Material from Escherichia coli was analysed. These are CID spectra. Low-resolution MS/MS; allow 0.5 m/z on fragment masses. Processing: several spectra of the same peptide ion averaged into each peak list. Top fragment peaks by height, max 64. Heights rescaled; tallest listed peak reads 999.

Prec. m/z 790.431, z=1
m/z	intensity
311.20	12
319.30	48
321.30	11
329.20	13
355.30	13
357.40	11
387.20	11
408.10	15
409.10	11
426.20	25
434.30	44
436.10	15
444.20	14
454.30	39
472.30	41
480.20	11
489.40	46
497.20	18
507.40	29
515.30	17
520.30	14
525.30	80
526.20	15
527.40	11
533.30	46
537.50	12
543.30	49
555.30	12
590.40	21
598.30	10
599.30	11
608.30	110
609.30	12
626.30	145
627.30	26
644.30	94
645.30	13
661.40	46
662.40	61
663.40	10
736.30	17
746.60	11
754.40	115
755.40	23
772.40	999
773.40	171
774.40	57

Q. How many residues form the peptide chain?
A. A total of 7 residues.

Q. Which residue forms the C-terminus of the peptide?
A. Lysine [K].

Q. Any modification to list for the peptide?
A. The answer is no.

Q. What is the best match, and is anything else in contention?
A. EKVDATK (very high, 99%)

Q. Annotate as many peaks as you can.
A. 525.30 -> b5-H2O, 526.20 -> b5-H2O 13C, 533.30 -> y5, 626.30 -> b6-H2O, 627.30 -> b6-H2O 13C, 644.30 -> b6, 645.30 -> b6 13C, 661.40 -> y6, 772.40 -> prec-H2O

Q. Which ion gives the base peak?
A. m/z 772.40 = prec-H2O; the whole peptide after loss of water.

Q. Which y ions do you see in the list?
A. y5 and y6.

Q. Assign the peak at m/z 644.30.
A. What appears at m/z 644.30 is b6, namely the first 6 residues (EKVDAT), charge 1+.

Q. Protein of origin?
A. Large ribosomal subunit protein uL1 (rplA, P0A7L0), residues 13 to 19.